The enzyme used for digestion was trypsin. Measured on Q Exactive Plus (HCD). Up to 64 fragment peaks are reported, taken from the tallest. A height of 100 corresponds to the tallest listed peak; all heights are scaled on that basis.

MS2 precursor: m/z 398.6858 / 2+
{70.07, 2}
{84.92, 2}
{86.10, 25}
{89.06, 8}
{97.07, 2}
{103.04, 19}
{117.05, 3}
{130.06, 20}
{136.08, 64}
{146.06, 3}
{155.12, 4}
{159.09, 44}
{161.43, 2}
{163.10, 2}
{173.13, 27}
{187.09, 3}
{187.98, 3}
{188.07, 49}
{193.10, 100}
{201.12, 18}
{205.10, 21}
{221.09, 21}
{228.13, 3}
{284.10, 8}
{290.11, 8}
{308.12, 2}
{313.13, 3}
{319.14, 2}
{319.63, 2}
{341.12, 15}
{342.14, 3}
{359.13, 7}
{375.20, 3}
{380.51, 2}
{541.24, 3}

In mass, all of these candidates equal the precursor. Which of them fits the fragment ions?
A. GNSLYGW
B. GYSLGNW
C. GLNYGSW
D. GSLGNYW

It is B, GYSLGNW. For the b and y ions, the match counts are 1 for A, 4 for B, 1 for C and 1 for D.

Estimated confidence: 0.95
Explained peaks: a2 (193.10) | immonium Y (136.08) | immonium W (159.09) | int. SL-28 (173.13) | immonium L/I (86.10) | y1 (205.10) | b2 (221.09) | int. SL (201.12) | b3-18 (290.11) | y3-17 (359.13) | y1-18 (187.09) | y2 (319.14) | b3 (308.12)